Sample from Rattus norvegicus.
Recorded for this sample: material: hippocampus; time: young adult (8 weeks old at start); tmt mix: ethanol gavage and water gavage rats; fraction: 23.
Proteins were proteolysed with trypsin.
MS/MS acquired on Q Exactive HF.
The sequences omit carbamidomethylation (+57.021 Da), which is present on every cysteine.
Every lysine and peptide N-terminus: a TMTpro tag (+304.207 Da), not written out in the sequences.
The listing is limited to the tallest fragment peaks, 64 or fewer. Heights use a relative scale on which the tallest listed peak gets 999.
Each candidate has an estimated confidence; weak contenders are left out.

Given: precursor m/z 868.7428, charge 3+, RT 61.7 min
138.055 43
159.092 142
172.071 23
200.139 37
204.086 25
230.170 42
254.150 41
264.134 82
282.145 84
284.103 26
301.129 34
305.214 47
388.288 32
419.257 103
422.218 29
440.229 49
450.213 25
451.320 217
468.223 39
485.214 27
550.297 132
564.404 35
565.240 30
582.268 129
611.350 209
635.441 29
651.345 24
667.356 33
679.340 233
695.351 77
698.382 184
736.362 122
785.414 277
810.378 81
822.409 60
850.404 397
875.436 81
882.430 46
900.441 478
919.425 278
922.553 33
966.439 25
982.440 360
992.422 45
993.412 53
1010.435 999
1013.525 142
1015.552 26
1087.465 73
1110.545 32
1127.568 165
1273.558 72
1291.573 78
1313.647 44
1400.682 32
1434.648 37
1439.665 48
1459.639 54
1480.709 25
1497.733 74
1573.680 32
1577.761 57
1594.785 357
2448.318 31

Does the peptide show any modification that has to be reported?
No reportable modification.

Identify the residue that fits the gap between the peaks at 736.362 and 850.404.
The interval measures 114.042 and matches asparagine (N), residue mass 114.043.

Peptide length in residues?
The peptide has 17 residues.

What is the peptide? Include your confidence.
NMEGNCPPSWNIDSSCK, 99%

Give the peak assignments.
y1 (451.32); y2 (611.35); y3 (698.38); y4 (785.41); y5 (900.44); y6 (1013.53); y7 (1127.57); y8 (1313.65); y9 (1400.68); y10 (1497.73); y11 (1594.79); b1 (419.26); b2 (550.30); b3 (679.34); b4 (736.36); b5 (850.40); b6 (1010.44); b9 (1291.57); y5-18 (882.43); y7-17 (1110.55); y10-17 (1480.71); y11-17 (1577.76); b6-18 (992.42); b6-17 (993.41); b9-18 (1273.56); b10-18 (1459.64); b11-18 (1573.68); a3 (651.35); a5 (822.41); a6 (982.44); int GN (172.07); int PPS-18 (264.13); int PPS (282.15); int WN (301.13); int PPSW (468.22); int PSWN (485.21); int PPSWN (582.27); int PPSWNI (695.35); imm(W) (159.09); cleaved tag (305.21)

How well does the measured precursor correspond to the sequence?
The m/z should be 868.7427 in theory, so the error is +0.1 ppm.

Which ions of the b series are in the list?
b1, b2, b3, b4, b5, b6 and b9.